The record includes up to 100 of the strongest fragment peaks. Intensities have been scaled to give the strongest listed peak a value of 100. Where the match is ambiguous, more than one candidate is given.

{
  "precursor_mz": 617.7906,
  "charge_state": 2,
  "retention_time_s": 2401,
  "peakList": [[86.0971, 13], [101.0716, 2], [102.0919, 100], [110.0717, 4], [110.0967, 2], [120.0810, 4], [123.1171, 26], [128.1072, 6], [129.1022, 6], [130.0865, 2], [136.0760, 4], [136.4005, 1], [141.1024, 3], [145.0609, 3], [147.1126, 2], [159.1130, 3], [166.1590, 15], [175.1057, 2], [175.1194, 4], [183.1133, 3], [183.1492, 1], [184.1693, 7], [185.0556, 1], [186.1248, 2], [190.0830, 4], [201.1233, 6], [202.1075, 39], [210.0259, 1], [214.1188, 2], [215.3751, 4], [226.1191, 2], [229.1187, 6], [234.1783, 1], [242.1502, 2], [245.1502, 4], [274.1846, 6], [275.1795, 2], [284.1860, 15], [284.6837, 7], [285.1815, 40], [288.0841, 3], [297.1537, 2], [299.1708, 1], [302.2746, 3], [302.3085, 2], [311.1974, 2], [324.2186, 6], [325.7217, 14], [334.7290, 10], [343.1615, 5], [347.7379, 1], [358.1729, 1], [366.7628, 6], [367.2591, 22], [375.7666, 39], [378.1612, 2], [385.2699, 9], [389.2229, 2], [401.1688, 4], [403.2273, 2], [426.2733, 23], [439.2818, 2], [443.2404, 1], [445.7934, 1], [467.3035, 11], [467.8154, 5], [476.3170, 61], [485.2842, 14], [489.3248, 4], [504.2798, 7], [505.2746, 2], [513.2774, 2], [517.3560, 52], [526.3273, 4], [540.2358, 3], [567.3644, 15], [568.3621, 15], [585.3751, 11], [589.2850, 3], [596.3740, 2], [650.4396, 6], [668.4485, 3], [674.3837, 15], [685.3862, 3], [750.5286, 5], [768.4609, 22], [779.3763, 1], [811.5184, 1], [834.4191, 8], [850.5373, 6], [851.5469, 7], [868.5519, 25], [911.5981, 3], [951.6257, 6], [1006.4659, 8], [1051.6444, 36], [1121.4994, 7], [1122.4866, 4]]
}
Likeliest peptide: LDD(+57.02)C(+57.02)GLTEVR
Conf.: 0.40
What each peak is: 175.1194 y1+ | 274.1846 y2+ | 403.2273 y3+ | 504.2798 y4+ | 674.3837 y6+ | 834.4191 y7+ | 1006.4659 y8+ | 1121.4994 y9+ | 229.1187 b2+ | 401.1688 b3+ | 201.1233 a2+ | 86.0971 immonium L/I

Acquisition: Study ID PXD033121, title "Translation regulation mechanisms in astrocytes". The sample is from Mus musculus. Enzyme: trypsin. MS2 spectra: HCD, acquired on Q Exactive HF.